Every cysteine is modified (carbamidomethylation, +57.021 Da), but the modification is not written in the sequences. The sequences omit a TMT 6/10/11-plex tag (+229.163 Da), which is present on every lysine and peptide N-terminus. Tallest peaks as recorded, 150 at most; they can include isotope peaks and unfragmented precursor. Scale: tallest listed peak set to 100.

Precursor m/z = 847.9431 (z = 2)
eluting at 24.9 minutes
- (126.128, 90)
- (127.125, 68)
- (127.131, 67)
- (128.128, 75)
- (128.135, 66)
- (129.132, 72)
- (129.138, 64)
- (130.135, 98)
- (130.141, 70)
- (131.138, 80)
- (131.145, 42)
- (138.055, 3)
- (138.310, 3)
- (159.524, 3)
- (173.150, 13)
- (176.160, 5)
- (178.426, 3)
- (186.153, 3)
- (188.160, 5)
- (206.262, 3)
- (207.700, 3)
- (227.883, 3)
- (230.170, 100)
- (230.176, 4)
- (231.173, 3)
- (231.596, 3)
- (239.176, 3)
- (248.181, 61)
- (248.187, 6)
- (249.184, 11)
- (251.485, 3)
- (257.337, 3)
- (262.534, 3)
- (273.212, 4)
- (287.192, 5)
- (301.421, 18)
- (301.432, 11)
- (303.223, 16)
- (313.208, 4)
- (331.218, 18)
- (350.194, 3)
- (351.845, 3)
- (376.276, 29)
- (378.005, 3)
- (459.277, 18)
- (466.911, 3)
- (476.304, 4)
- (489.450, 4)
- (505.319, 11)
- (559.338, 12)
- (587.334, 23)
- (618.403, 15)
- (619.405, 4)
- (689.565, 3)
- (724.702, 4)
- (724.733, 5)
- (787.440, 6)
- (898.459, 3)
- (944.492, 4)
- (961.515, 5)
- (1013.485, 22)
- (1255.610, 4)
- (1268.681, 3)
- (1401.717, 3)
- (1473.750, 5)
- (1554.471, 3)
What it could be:
1. TQQM[Oxidation]NNDLEK: very high, 99%
Molecular formula: C64[13C]8H121N17[15N]2O25S; Precursor mass error: +0.3 ppm; Share of listed intensity explained: 82%; Bond coverage: 7 of 9; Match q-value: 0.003; Species: Mus musculus
Peaks accounted for: 230.170 = cleaved tag | 130.135 = reporter | 126.128 = reporter | 131.138 = reporter | 128.128 = reporter | 129.132 = reporter | 130.141 = reporter | 127.125 = reporter | 127.131 = reporter | 128.135 = reporter | 129.138 = reporter | 131.145 = reporter | 376.276 = y1 | 587.334 = b3 | 1013.485 = b7-CH4SO | 331.218 = b1 | 459.277 = b2 | 303.223 = a1 | 618.403 = y3 | 559.338 = a3 | 505.319 = y2 | 961.515 = y6 | 944.492 = y6-NH3 | 619.405 = y3 M+1 | 1255.610 = b9-CH4SO | 898.459 = b6-CH4SO | 231.173 = cleaved tag M+1

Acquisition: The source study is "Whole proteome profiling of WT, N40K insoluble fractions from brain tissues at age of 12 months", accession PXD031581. The sample was prepared from Mus musculus. Experimental condition: run type: fraction series; material: hippocampus; time: 12 months of age; extract: RIPA-insoluble fraction (8 M urea, 2% SDS); tmt mix: wild type and N40K transgenic; fraction: 32. Digest: trypsin. Mass spectrometer Q Exactive HF, fragmentation HCD.